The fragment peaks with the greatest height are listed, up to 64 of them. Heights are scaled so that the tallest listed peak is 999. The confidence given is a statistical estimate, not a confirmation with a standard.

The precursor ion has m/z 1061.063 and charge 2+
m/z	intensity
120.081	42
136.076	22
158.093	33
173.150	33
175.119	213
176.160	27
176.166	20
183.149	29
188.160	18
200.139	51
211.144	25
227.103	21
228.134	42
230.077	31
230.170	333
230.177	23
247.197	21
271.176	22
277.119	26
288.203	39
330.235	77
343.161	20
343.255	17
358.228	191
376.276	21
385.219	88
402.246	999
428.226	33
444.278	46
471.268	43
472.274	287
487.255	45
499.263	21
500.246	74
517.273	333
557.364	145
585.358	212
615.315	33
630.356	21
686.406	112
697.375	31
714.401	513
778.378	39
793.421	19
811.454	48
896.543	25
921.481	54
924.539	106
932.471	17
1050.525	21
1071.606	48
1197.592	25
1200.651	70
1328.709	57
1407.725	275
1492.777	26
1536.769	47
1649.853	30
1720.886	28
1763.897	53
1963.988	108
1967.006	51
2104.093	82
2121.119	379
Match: [TMT6plex]-QNLEPLFEQYIN[Deamidated]NLR (99%)
Modified residues: a TMT 6/10/11-plex tag on the N-terminus and deamidation on N12
Elemental formula: C93[13C]4H150N23[15N]O29
Monoisotopic mass: 2120.1105 Da
Share of listed intensity explained: 91%
Backbone bonds with an ion: 14 of 14
Observed mass: 2120.111 Da
Residues whose order the peaks leave open: none
Fragment annotation: 120.081 [immonium F], 136.076 [immonium Y], 158.093 [y1-17], 175.119 [y1], 183.149 [internal-PL-28], 200.139 [internal-NL-28], 211.144 [internal-PL], 227.103 [internal-EP], 228.134 [internal-NL], 230.077 [internal-N[Deamidated]N], 230.170 [cleaved tag], 271.176 [y2-17], 277.119 [internal-FE], 288.203 [y2], 330.235 [a1], 343.161 [internal-IN[Deamidated]N], 358.228 [b1], 385.219 [y3-17], 402.246 [y3], 444.278 [a2], 472.274 [b2], 487.255 [internal-EPLF], 499.263 [y4-18], 500.246 [y4-17], 517.273 [y4], 557.364 [a3], 585.358 [b3], 615.315 [internal-PLFEQ], 630.356 [y5], 686.406 [a4], 697.375 [b4-17], 714.401 [b4], 778.378 [internal-PLFEQY], 793.421 [y6], 811.454 [b5], 896.543 [a6], 921.481 [y7], 924.539 [b6], 1050.525 [y8], 1071.606 [b7], 1197.592 [y9], 1200.651 [b8], 1328.709 [b9], 1407.725 [y11], 1536.769 [y12], 1649.853 [y13], 1763.897 [y14], 2121.119 [p]

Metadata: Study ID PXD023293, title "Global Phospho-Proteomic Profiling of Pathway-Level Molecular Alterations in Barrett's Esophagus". Sample organism: Homo sapiens. Recorded for this sample: material: esophageal biopsy; multiplexed: Barrett's esophagus, paired adjacent normal and non-Barrett's control biopsies. Peptides were produced with trypsin as the protease. MS/MS acquired on Q Exactive HF-X. Processing: isotope clusters collapsed and converted to charge 1; other peaks left as measured.